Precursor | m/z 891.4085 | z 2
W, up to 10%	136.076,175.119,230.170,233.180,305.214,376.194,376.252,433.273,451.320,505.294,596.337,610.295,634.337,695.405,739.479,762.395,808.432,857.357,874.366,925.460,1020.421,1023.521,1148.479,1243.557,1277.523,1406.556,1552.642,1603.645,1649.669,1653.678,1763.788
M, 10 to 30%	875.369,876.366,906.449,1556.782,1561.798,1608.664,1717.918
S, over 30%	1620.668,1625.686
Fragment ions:
y1+ +R	175.119
y4+ +GSG	376.194
y6+ +AY	610.295
y8+ +SC[+57.0215]	857.357
y9+ +Y	1020.421
y10+ +Q	1148.479
y11+ +E	1277.523
b2+ +[+304.2071]-EA	505.294
b3+ +E	634.337
b4+ +Q	762.395
b5+ +Y	925.460
b8+ +SC[+57.0215]A	1243.557
Imm-Y	136.076
tag ion	305.214
Call: [+304.2071]-EAEQYSC[+57.0215]AYGSGR
Conf.: 0.75
Not ruled out: [+304.2071]-AEEQYSC[+57.0215]AYGSGR - 0.20

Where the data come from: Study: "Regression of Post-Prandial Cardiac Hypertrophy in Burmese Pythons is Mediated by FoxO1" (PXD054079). The sample was obtained from Python bivittatus. The sample: material: heart ventricle tissue; mixed: pooled feeding timepoints (TMT multiplex). Digestion was done with trypsin. The data come from Q Exactive HF-X. Multiply charged fragments may be listed at their singly charged m/z, since the data were charge-deconvoluted.